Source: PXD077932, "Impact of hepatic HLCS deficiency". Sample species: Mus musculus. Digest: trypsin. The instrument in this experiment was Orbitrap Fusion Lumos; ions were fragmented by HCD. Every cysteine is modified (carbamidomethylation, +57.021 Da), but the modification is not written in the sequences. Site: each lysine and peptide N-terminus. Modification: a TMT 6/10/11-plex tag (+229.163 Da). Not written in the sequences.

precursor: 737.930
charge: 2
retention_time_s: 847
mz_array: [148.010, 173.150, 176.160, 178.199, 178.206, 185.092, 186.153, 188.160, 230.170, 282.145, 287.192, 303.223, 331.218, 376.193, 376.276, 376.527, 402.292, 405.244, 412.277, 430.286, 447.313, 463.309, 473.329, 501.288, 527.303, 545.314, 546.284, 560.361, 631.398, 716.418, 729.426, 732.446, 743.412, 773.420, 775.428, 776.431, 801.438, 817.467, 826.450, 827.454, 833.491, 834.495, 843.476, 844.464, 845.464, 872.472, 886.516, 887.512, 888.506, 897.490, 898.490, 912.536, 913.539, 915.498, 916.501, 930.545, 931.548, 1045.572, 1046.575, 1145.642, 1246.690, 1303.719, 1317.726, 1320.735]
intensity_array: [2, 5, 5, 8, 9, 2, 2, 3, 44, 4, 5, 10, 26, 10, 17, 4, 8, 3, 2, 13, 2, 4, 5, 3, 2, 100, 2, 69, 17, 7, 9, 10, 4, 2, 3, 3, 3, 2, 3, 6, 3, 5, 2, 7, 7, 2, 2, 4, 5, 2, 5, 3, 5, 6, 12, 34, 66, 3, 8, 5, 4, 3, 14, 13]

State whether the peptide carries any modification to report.
No, none.

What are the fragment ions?
376.28 [y1 +K] | 463.31 [y2 +S] | 560.36 [y3 +P] | 631.40 [y4 +A] | 732.45 [y5 +T] | 833.49 [y6 +T] | 930.55 [y7 +P] | 1045.57 [y8 +D] | 331.22 [b1 +T] | 430.29 [b2 +V] | 545.31 [b3 +D] | 743.41 [b5 +PT] | 844.46 [b6 +T] | 915.50 [b7 +A] | 912.54 [y7-H2O] | 412.28 [b2-H2O] | 527.30 [b3-H2O] | 826.45 [b6-H2O] | 897.49 [b7-H2O] | 303.22 [a1] | 402.29 [a2] | 185.09 [PS internal] | 230.17 [cleaved tag] | 845.46 [b6 13C]

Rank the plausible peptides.
TVDPTTAPSK, 99%

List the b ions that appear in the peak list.
b1, b2, b3, b5, b6 and b7.